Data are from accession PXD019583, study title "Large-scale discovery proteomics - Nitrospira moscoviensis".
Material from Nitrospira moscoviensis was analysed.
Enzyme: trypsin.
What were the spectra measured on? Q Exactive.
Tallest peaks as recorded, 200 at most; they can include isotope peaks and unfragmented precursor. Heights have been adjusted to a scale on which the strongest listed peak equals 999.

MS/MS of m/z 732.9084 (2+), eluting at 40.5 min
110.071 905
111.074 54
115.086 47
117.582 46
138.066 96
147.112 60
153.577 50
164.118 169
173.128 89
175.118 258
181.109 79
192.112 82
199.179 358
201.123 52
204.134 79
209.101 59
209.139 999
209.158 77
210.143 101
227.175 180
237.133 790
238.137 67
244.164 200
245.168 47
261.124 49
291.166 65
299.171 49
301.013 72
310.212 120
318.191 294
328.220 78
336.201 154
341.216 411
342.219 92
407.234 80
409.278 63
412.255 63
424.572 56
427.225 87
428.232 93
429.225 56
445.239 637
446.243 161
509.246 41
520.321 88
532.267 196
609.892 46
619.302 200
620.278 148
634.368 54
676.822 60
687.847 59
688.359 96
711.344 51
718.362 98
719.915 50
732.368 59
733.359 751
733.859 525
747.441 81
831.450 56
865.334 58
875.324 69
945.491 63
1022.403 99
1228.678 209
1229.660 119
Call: HVVALNLVSSPGSGK - near certain, 99%
PTMs: none | Elemental formula: C64H109N19O20 | Monoisotopic mass: 1463.8096 Da | Error: -5.0 ppm | Explained intensity: 57% | Bond coverage: 12 of 14 | From protein: Hydrogenase nickel incorporation protein (hypB, A0A088ND36) | Position in protein: 64-78 | Taxon: Nitrospira moscoviensis | Measured neutral mass: 1463.802 Da | Residues the ladder does not order: H1-V2, P11-G12
Peak annotations:
y1	147.11
y2	204.13
y3	291.17
y5	445.24
y6	532.27
y7	619.30
y8	718.36
y9	831.45
y10	945.49
y13	1228.68
b2	237.13
b3	336.20
b4	407.23
b5	520.32
b6	634.37
b7	747.44
y5-H2O	427.23
b3-H2O	318.19
a2	209.14
ALN internal	299.17
LNL internal	341.22
ALNL internal	412.26
immonium H	110.07
immonium H M+1	111.07
a2 M+1	210.14
b2 M+1	238.14
LNL internal M+1	342.22
y5 M+1	446.24